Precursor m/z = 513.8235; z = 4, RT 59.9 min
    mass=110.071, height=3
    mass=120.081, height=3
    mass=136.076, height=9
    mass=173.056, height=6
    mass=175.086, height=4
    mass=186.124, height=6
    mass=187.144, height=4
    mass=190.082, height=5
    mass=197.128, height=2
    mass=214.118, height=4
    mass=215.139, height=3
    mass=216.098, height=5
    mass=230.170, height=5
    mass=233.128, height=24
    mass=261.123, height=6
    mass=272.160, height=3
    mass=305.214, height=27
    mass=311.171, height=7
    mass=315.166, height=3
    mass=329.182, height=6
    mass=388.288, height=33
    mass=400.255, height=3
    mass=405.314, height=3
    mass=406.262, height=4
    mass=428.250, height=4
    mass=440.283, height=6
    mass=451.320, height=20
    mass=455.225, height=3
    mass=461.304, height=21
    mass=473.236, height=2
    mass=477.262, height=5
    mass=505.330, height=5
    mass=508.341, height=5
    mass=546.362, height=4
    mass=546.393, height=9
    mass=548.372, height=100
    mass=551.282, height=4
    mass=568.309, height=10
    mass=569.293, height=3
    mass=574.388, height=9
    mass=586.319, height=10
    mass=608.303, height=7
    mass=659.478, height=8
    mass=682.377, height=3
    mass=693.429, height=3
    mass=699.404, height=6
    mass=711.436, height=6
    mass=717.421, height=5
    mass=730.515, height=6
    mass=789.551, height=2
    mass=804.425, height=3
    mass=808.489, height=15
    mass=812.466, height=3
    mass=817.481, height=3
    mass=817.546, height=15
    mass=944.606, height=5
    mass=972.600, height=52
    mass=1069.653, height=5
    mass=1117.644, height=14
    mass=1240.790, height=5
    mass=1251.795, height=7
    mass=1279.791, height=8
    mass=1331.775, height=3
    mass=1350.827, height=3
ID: ITNVSAIIK[TMTpro]PYPK[TMTpro]
Confidence: 0.99
Monoisotopic mass: 2051.2640 Da
Measured neutral mass: 2051.265 Da
Residues whose order the peaks leave open: I1-T2, S5-A6
Fragment matches: immonium Y 136.076, a_2 187.144, b_2-H2O 197.128, b_2 215.139, int. SAI 272.160, intact tag 305.214, b_3-H2O 311.171, int. TNV 315.166, b_3 329.182, a_4 400.255, b_4 428.250, y_1 451.320, y_2 548.372, b_6-H2O 568.309, b_6-NH3 569.293, b_6 586.319, int. IIK[TMTpro] 659.478, b_7-NH3 682.377, y_3-H2O 693.429, b_7 699.404, y_3 711.436, int. AIIK[TMTpro] 730.515, y_4 808.489, y_5 1240.790

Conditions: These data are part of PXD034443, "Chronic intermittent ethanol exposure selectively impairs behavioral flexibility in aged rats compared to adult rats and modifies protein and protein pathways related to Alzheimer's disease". The material is from Rattus norvegicus. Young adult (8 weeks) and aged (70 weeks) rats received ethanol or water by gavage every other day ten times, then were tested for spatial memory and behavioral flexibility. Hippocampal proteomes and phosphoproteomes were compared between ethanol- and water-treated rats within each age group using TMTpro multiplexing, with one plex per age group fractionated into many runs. Experimental condition: material: hippocampus; time: young adult (8 weeks old at start); tmt mix: ethanol gavage and water gavage rats; fraction: 19. Digestion: trypsin. What were the spectra measured on? Q Exactive HF.